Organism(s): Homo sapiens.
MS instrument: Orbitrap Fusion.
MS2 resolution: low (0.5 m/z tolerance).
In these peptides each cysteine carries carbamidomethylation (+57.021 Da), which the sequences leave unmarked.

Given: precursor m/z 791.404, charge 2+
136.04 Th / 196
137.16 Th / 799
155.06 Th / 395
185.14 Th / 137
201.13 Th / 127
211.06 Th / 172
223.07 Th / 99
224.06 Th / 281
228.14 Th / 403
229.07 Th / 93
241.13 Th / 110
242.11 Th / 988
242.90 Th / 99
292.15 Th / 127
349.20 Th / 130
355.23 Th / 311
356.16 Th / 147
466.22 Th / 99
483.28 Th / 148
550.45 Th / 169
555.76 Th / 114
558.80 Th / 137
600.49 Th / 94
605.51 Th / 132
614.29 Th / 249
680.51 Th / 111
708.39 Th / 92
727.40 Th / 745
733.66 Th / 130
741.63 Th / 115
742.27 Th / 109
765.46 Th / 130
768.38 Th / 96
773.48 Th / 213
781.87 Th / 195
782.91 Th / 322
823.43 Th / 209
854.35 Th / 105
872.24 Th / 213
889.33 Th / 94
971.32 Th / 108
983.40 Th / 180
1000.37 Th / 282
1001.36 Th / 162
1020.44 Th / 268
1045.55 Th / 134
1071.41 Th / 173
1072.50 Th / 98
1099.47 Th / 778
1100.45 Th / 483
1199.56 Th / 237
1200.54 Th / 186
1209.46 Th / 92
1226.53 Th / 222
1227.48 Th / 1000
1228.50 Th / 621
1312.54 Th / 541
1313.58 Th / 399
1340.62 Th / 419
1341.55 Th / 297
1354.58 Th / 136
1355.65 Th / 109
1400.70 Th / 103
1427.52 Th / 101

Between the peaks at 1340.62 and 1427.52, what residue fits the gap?
The residue mass of serine (S) is 87.03, which matches the gap of 86.90.

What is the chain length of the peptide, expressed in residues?
13 residues.

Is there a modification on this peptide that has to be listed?
Yes. Mods: a heavy SILAC label on R6 and a heavy SILAC label on K13.

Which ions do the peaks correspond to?
155.06: y1 | 242.11: y2 | 355.23: y3 | 483.28: y4 | 1226.53: y10 | 1354.58: y11 | 228.14: b2 | 356.16: b3 | 708.39: b6 | 823.43: b7 | 1099.47: b9 | 550.45: b9^2+ | 1227.48: b10 | 1340.62: b11 | 1427.52: b12 | 137.16: y1-H2O | 224.06: y2-H2O | 466.22: y4-NH3 | 211.06: b2-NH3 | 1199.56: a10 | 614.29: b10^2+ or y10^2+ | 1209.46: b10-H2O or y10-NH3 | 1100.45: b9 isotope | 1228.50: b10 isotope | 1341.55: b11 isotope | 1355.65: y11 isotope

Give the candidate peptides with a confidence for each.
{"VQQGER[Label:13C(6)15N(4)]DFEQISK[Label:13C(6)15N(2)]": 0.99}

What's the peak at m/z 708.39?
m/z: 708.39 | Ion: b6 | Description: the first 6 residues (VQQGER), charge 1+

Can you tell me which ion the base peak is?
That's b10 at m/z 1227.48, in other words the first 10 residues (VQQGERDFEQ), charge 1+.

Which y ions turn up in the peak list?
y1, y2, y3, y4, y10 and y11.

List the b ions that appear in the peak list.
b2, b3, b6, b7, b9, b10, b11 and b12.